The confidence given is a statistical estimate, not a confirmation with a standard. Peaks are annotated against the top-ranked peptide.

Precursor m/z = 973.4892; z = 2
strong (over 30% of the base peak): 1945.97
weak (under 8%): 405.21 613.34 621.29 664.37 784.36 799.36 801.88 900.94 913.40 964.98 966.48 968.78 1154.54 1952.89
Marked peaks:
964.98  p-NH3(2+)
913.40  b(7)
664.37  y(5)
1154.54  b(9)
405.21  y(3)-NH3
621.29  b(5)
784.36  b(6)
First choice: RFSTEYELQQLEQFK (confidence 0.90)
Modified residues: none
Chemical formula: C88H132N22O28
Calculated mass: 1944.9581 Da
Share of listed intensity explained: 8%
Cleavages seen: 5 of 14
Protein: Aminopeptidase N (ANPEP, P15144)
Position in protein: 908-922
Species: Homo sapiens
Measured neutral mass: 1944.964 Da
Residues the ladder does not order: R1-E5, L8-Q9, L11-K15

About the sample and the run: The specimen is from Homo sapiens. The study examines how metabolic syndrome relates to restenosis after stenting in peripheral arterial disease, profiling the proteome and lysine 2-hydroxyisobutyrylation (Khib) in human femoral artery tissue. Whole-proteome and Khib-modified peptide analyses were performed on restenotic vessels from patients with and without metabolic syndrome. Digestion: trypsin. Acquisition instrument: timsTOF Pro. Fragment m/z values are singly charged equivalents where a charge could be assigned, and as recorded otherwise.